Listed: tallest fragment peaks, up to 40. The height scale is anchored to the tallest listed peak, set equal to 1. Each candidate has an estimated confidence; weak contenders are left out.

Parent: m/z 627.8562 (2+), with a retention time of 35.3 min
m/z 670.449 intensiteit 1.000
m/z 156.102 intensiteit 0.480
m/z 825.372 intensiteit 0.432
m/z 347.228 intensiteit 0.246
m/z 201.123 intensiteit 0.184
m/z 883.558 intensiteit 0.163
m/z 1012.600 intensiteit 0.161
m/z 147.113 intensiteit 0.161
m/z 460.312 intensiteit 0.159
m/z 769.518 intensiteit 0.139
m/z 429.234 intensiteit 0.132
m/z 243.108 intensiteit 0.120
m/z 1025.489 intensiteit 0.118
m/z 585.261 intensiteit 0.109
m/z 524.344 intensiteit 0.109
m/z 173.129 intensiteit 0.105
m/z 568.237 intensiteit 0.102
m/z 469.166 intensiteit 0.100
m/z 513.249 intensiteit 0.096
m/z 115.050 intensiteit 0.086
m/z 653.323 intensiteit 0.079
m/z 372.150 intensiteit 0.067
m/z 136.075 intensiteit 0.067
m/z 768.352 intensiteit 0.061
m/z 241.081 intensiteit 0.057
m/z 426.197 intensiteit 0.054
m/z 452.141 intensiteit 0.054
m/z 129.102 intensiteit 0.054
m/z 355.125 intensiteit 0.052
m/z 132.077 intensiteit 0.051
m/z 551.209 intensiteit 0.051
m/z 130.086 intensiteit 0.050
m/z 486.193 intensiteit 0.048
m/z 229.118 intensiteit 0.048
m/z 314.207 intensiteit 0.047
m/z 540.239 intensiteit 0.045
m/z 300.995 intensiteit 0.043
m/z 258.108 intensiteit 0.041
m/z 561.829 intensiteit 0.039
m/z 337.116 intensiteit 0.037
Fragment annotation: 115.050 (b2); 129.102 (y1-H2O); 130.086 (y1-NH3); 147.113 (y1); 243.108 (b3); 258.108 (int QE); 314.207 (int LK(lac)); 347.228 (y2); 355.125 (b4-NH3); 372.150 (b4); 460.312 (y3); 469.166 (b5-NH3); 486.193 (b5); 524.344 (int PILK(lac)); 561.829 (y9-H2O++); 568.237 (b6-NH3); 585.261 (b6); 670.449 (y5); 769.518 (y6); 883.558 (y7); 1012.600 (y8)
Interpretation: GGQENVPILK(lac)K (90%)
PTMs: lactylation on K10
Molecular formula: C55H95N15O18
Theoretical neutral mass: 1253.6980 Da
Precursor error: -0.1 ppm
Share of listed intensity explained: 58%
Measured neutral mass: 1253.698 Da

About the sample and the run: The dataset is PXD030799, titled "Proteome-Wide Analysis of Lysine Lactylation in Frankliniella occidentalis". Sample source (organism): Frankliniella sp. BIOUG14947-G11. Survey of lysine lactylation across the proteome of the western flower thrips, a vector of plant viruses. Whole thrips proteins were digested and lactylated peptides were enriched with an anti-lactyllysine antibody; there are no experimental groups. The sample: material: whole insect; extract: anti-lactyllysine immunoaffinity enrichment. The proteins had been digested by trypsin. Fragmentation: HCD; instrument: Q Exactive HF.